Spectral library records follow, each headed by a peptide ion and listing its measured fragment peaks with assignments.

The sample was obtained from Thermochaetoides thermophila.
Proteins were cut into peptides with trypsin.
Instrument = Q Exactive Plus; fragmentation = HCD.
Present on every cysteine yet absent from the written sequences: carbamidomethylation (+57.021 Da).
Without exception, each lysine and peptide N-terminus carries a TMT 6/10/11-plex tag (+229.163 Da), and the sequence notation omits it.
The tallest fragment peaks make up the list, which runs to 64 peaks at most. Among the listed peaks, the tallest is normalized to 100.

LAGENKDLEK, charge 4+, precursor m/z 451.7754
	102.055	6 Imm-E
	110.071	39
	157.125	5
	170.120	8
	173.149	5
	173.464	9
	175.119	7
	199.108	8
	201.123	6
	227.103	7
	230.170	100 intact tag
	246.155	7
	248.180	26
	272.192	12
	283.168	10
	297.166	5
	339.234	9
	343.254	15 b_1+
	367.228	36
	376.275	74 y_1+
	386.225	8
	386.559	16
	401.238	5
	404.280	6
	405.233	7
	405.566	17
	414.290	21 b_2+
	419.235	21
	428.258	5
	434.259	6
	438.794	5
	439.295	6
	471.312	33 b_3+
	473.328	10
	475.318	8
	475.345	6
	487.308	12 y_2-H2O+
	505.318	48 y_2+
	521.823	5
	522.330	5
	524.977	12
	536.331	10 b_6++
	549.700	6
	549.802	23
	550.032	9
	550.367	10
	551.035	10
	562.794	7
	579.336	12
	585.334	8 b_7-NH3++
	587.333	9 int NKD
	588.430	7
	593.334	5
	593.845	63 b_7++
	600.354	26 b_4+
	606.343	45
	608.791	6
	618.401	10 y_3+
	650.889	6
	661.859	6
	662.360	6
	670.864	28
	719.391	6
	733.429	8 y_4+
How sure: almost certain

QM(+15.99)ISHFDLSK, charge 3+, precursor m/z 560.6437
	110.071	54 Imm-H
	120.081	16 Imm-F
	173.464	7
	175.119	6
	197.103	8
	230.170	22 intact tag
	248.180	11
	346.184	10
	353.193	8
	354.697	6
	358.228	6 b_1+
	375.726	13
	376.275	35 y_1+
	380.718	8
	389.723	20
	398.720	7
	407.725	28
	410.213	7
	412.717	16 b_5-H2O++
	421.723	20 b_5++
	441.265	5 b_2-CH4SO+
	447.312	12
	463.307	67 y_2+
	473.328	12
	481.260	10
	488.276	11 y_6++
	500.339	5
	505.263	13 b_2+
	511.343	17
	520.771	43
	533.309	7
	539.311	60 prec-CH4SO+++
	552.771	34 b_7++
	554.349	13 b_3-CH4SO+
	554.638	6 prec-H2O+++
	576.391	57 y_3+
	590.354	6 a_3+
	608.323	17
	609.318	6 b_8++
	618.348	20 b_3+
	623.371	8
	624.427	15
	632.393	24
	641.382	37 b_4-CH4SO+
	655.315	7
	671.323	6
	687.369	8 b_4-H2O+
	691.419	100 y_4+
	705.380	42 b_4+
	705.838	14
	709.372	7
	730.906	7
	731.406	13
	745.477	15
	755.374	7
	761.893	6
	762.390	8
	762.896	11
	778.441	9 b_5-CH4SO+
	837.428	28
	838.490	65 y_5+
	842.437	9 b_5+
	936.499	18
	975.548	5 y_6+
How sure: almost certain

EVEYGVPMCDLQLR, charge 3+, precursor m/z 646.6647
	110.071	8
	120.080	25
	136.075	20 Imm-Y
	153.102	11
	173.462	6
	173.472	6
	175.119	18 y_1+
	201.105	16 int PM-CO
	226.082	4
	229.100	7 int PM
	230.170	22 intact tag
	248.180	22
	274.187	14
	329.237	10
	331.216	4 a_1+
	359.212	7 b_1+
	365.238	6
	376.275	20
	403.229	11
	442.322	12
	444.302	4
	458.280	10 b_2+
	475.343	4
	497.945	4
	504.156	4 int PMCD
	516.311	6
	516.751	17 y_8++
	525.359	15
	529.345	14 y_4+
	543.369	32
	559.331	4 a_3+
	574.411	5
	587.323	36 b_3+
	607.367	5
	614.330	4
	644.372	10 y_5+
	662.445	9
	672.427	14
	676.344	14
	687.496	5
	690.438	47
	720.450	4
	750.385	16 b_4+
	789.506	17
	791.371	17
	794.426	4
	804.402	42 y_6+
	807.407	100 b_5+
	810.761	4
	819.518	7
	850.562	5
	878.482	15 a_6+
	903.549	5
	906.394	19
	906.477	22 b_6+
	935.442	31 y_7+
	1017.431	5
	1032.495	55 y_8+
	1034.487	13
	1035.459	4
	1131.466	4
	1136.727	7
	1138.733	5
	1148.494	8
How sure: highly likely

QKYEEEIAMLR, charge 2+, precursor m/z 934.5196
	103.835	21
	103.839	11
	103.890	19
	103.895	12
	133.043	9
	136.075	22 Imm-Y
	158.135	11
	159.091	9
	173.460	11
	173.469	100
	175.118	44 y_1+
	230.169	66 intact tag
	248.180	52
	358.228	16 b_1+
	376.274	32
	489.358	11
	570.380	10
	603.361	22 y_5+
	603.409	10
	607.851	10
	633.344	32 b_6++
	689.883	31 b_7++
	701.375	11
	721.444	10
	725.402	41 b_8++
	732.405	14 y_6+
	755.911	8 y_10++
	790.920	23 b_9++
	825.017	10
	847.459	9 b_10++
	855.960	15
	861.447	11 y_7+
	862.453	14
	893.407	8
	898.135	16
	898.465	20
	898.801	14
	899.126	10
	916.465	9
	917.468	10
	925.514	13 prec-H2O++
	926.005	52 prec-NH3++
	928.462	12
	928.804	19
	945.996	8
	1007.592	18 b_4+
	1136.637	12 b_5+
	1153.554	13 y_9+
	1176.039	10
	1194.716	9
	1195.711	9
	1205.683	8
	1265.672	27 b_6+
	1378.753	10 b_7+
	1449.801	12 b_8+
	1510.805	18 y_10+
	1580.833	18 b_9+
	1638.865	12
	1692.876	11
	1693.891	17
	1694.917	13
	1696.868	9
	1709.896	31
	1710.903	68
How sure: almost certain

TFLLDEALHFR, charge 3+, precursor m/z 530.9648
	102.055	7 Imm-E
	110.071	11 Imm-H
	120.080	3 Imm-F
	157.133	2
	173.092	1 int EA-CO
	173.465	6
	175.118	13 y_1+
	201.086	2 int EA
	217.081	3 int DE-CO
	229.118	7 int LD
	230.126	17 y_3++
	230.169	3 intact tag
	245.076	9 int DE
	251.149	3 int LH
	257.139	1 int HF-CO
	285.134	3 int HF
	286.668	8 y_4++
	296.188	2
	305.159	2 y_2-NH3+
	316.113	3 int DEA
	322.186	27 y_2+
	331.217	11 b_1+
	352.729	1
	377.702	9 y_6-H2O++
	386.708	3 y_6++
	424.207	2
	434.259	1
	442.218	7 y_3-NH3+
	444.221	5 y_7++
	450.290	6 a_2+
	459.245	44 y_3+
	460.276	1 b_2-H2O+
	477.280	3
	478.285	67 b_2+
	513.305	6
	524.962	2 prec-H2O+++
	555.301	2 y_4-NH3+
	563.374	13 a_3+
	566.255	2
	572.329	38 y_4+
	590.365	4
	591.369	100 b_3+
	626.339	3 y_5-NH3+
	643.366	38 y_5+
	676.456	2 a_4+
	704.453	23 b_4+
	721.480	1
	747.493	1
	754.399	8 y_6-H2O+
	772.408	27 y_6+
	818.477	2
	819.480	55 b_5+
	869.424	3 y_7-H2O+
	870.409	4 y_7-NH3+
	887.435	52 y_7+
	897.418	2
	920.526	3 a_6+
	947.521	1
	948.522	23 b_6+
	982.510	1 y_8-H2O+
	991.562	2 a_7+
	1000.518	12 y_8+
	1019.559	16 b_7+
	1132.644	4 b_8+
How sure: almost certain